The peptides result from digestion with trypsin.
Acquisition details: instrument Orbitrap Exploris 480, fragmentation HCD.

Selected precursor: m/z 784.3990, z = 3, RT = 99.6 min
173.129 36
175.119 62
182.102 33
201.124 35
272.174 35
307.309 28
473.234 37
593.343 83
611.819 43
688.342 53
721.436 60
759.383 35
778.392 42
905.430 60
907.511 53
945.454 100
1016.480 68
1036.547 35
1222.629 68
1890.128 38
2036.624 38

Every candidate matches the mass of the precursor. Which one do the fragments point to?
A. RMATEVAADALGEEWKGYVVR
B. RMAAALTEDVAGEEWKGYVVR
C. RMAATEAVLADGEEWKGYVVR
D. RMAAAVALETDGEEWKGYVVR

A; RMATEVAADALGEEWKGYVVR.

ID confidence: 0.99
Ion assignments: y1 = 175.119 | y5 = 593.343 | y6 = 721.436 | y7 = 907.511 | y8 = 1036.547 | y10 = 1222.629 | y10^2 = 611.819 | b6 = 688.342 | b7 = 759.383 | b9 = 945.454 | b9^2 = 473.234 | b10 = 1016.480 | prec-18^3 = 778.392